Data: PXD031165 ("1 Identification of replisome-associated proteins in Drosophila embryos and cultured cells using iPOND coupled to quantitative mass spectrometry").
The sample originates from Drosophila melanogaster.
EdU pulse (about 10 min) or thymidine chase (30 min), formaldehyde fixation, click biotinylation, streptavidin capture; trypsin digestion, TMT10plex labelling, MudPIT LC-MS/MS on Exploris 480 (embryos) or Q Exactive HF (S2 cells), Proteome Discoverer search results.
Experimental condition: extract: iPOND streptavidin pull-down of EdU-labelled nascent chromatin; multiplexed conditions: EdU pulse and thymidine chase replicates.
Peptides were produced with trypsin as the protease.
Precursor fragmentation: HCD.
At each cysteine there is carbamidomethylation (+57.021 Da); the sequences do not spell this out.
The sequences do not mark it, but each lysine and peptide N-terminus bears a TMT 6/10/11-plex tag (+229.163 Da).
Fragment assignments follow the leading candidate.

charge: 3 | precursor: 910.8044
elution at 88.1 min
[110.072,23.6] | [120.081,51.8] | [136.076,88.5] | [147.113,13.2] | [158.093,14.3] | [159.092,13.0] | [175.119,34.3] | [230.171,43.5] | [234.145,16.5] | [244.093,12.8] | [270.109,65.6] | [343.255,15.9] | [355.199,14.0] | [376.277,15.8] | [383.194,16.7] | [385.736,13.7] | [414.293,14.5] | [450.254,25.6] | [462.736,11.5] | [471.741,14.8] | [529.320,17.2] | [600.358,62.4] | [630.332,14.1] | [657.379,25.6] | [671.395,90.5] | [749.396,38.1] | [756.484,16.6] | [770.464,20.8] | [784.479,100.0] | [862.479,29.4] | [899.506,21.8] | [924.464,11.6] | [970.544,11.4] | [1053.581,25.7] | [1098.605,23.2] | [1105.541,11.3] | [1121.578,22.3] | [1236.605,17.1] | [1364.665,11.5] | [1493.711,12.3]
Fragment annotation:
175.119 y1 +R
749.396 y7
862.479 y8 +L
1121.578 y10 +CV
1236.605 y11 +D
1364.665 y12 +Q
1493.711 y13 +E
343.255 b1 +L
414.293 b2 +A
600.358 b4 +AD
671.395 b5 +A
784.479 b6 +L
1053.581 b9 +PGD
158.093 y1-NH3
756.484 a6
244.093 internal QD
270.109 internal PGD
383.194 internal LPGD
120.081 imm. F
230.171 tag ion
Peptide: LAADALPGDLAEQDCVLGLEFAGR - 98%
Elemental formula: C116[13C]4H193N30[15N]O39S | Monoisotopic mass: 2729.3897 Da | Precursor mass error: +0.6 ppm | Matched intensity: 63% | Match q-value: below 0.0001 | Neutral mass: 2729.391 Da | Order not shown by the fragments: A3-D4, P7-D9, L10-A11, C15-V16, G18-G23